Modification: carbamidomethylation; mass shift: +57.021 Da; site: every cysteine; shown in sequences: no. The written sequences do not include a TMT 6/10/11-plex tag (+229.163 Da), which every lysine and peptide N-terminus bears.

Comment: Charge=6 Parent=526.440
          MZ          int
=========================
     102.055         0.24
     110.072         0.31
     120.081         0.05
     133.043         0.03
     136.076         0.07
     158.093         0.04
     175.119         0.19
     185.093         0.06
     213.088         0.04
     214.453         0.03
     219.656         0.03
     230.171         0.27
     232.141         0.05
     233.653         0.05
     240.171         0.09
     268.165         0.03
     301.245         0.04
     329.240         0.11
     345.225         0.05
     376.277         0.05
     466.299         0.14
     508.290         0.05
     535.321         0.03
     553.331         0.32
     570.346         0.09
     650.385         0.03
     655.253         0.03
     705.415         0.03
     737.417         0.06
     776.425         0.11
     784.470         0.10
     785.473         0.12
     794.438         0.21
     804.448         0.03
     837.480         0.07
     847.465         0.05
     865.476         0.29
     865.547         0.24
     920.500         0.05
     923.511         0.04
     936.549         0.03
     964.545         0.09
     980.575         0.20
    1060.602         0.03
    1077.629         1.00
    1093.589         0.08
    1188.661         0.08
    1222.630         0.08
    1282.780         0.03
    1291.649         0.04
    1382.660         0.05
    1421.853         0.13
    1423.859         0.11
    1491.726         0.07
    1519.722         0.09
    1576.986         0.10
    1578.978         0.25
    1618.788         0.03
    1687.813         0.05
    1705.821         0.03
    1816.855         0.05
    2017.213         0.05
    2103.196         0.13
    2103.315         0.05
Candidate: VHSPSGAVEECHVSELEPDKYAVR
Estimated probability: 0.99
Elemental formula: C131[13C]8H219N35[15N]2O44S | Bonds covered: 20 of 23 | Source protein: Filamin-B (FLNB, O75369) | Position in protein: 2323-2346 | Taxon: Homo sapiens | Precursor neutral mass: 3152.596 Da
Fragment ions:
imm(E)	102.055
imm(H)	110.072
imm(C(cam))	133.043
imm(Y)	136.076
y1-NH3	158.093
y1	175.119
int. SP	185.093
int. PD	213.088
intact tag	230.171
b2++	233.653
b3-H2O++	268.165
a1	301.245
b1	329.240
y3	345.225
b2	466.299
y4	508.290
b3-H2O	535.321
b3	553.331
int. PDK	570.346
b4	650.385
b5	737.417
b6-H2O	776.425
b6	794.438
int. PDKYA	804.448
a7	837.480
b7-H2O	847.465
b7	865.476
y5	865.547
a8	936.549
b8	964.545
y6	980.575
y7-NH3	1060.602
y7	1077.629
b9	1093.589
y8-H2O	1188.661
b10	1222.630
b11	1382.660
a12	1491.726
b12	1519.722
b13	1618.788
b14-H2O	1687.813
b14	1705.821
b15-H2O	1816.855

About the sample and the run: Source species: Homo sapiens. Experimental condition: strain: iPSC line with NKX2-1 GFP and SFTPC tdTomato reporters; material: iPSC-derived alveolar epithelial type 2 cells; genotype: doxycycline-inducible KRAS G12D in AAVS1; extract: whole proteome; tmt mix: doxycycline vs vehicle. Proteins were digested with trypsin. Note that the instrument was Q Exactive HF-X. Where isotope peaks gave a fragment's charge, it was converted to its singly charged m/z.